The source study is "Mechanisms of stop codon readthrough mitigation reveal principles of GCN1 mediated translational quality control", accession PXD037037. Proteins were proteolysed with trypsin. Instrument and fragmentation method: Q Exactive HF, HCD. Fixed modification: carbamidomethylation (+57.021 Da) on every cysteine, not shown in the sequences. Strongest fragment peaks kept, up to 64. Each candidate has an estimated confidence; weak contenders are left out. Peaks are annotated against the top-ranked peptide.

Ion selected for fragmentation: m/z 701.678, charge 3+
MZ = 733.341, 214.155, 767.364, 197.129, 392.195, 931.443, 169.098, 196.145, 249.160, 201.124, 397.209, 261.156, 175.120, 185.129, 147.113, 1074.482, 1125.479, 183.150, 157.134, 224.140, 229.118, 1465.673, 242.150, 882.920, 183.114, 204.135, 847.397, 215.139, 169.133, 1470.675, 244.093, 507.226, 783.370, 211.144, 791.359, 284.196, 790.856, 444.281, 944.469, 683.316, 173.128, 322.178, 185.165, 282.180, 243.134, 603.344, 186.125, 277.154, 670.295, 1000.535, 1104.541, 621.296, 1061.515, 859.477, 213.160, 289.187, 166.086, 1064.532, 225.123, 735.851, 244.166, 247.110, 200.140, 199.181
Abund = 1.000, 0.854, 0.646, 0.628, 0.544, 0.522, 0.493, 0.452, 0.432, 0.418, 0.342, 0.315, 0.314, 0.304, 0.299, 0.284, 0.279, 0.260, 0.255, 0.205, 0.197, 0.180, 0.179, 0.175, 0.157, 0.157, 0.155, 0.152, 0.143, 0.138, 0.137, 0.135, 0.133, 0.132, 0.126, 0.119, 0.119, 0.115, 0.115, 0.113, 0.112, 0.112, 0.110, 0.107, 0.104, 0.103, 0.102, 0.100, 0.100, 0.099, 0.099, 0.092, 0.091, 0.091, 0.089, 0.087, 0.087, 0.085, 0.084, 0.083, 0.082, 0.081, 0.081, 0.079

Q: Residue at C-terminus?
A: Lysine (K)

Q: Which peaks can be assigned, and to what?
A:
147.11,y1 +K
204.14,y2 +G
261.16,y3 +G
392.20,y4 +M
507.23,y5 +D
783.37,y7 +IY
1465.67,y13
733.34,y13^2
790.86,y14^2 +D
847.40,y15^2 +I
882.92,y16^2 +A
931.44,y17^2 +P
621.30,y17^3
242.15,b2 +QL
186.13,y2-H2O
224.14,b2-H2O
225.12,b2-NH3
322.18,b3-NH3
214.16,a2
282.18,internal LPA
397.21,internal PAID
683.32,internal PADRQD
791.36,y14^2 M+1

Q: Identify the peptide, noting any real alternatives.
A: QLPAIDPADRQDIYDMGGK (99%)